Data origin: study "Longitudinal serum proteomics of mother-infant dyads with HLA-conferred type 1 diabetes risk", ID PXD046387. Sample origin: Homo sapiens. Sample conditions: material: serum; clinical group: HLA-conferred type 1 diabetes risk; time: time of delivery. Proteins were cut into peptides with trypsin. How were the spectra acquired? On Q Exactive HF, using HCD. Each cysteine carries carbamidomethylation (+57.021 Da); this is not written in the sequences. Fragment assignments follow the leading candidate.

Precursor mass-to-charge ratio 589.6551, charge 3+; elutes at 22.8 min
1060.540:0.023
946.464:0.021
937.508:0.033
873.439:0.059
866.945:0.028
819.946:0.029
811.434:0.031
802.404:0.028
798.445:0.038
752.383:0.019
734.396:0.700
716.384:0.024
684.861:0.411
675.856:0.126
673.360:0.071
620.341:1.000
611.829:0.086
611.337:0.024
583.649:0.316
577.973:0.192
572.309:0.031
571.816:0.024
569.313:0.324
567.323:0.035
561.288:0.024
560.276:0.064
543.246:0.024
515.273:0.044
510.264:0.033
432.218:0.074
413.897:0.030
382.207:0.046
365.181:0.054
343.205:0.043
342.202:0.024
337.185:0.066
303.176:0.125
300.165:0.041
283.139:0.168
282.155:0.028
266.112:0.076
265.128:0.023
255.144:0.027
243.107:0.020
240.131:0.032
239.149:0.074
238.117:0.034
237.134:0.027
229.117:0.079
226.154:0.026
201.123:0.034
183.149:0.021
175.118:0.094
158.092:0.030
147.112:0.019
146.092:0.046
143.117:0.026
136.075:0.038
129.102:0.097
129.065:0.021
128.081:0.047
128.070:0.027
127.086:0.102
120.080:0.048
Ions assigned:
| m/z | ion |
|---|---|
| 175.118 | y1 |
| 303.176 | y3 |
| 432.218 | y4 |
| 560.276 | y5 |
| 673.360 | y6 |
| 337.185 | y6(2+) |
| 802.404 | y7 |
| 873.439 | y8 |
| 515.273 | y9(2+) |
| 571.816 | y10(2+) |
| 620.341 | y11(2+) |
| 684.861 | y12(2+) |
| 734.396 | y13(2+) |
| 819.946 | y14(2+) |
| 300.165 | b2 |
| 158.092 | y1-17 |
| 543.246 | y5-17 |
| 611.337 | y11-18(2+) |
| 611.829 | y11-17(2+) |
| 675.856 | y12-18(2+) |
| 811.434 | y14-17(2+) |
| 282.155 | b2-18 |
| 283.139 | b2-17 |
| 382.207 | b3-17 |
| 510.264 | b4-18 |
| 583.649 | parent-18(3+) |
| 129.065 | internal GA |
| 201.123 | internal VE-28 |
| 229.117 | internal VE |
| 567.323 | internal PLRAE |
Putative peptide: QK[Carbamyl]VEPLRAELQEGAR
P(correct): 65%
Alternatives: [Carbamyl]-QKVEPLRAELQEGAR (25%)
These differ only in where the modification sits.
From protein: Apolipoprotein A-I (APOA1, P02647)
Position in protein: 141-155
Species: Homo sapiens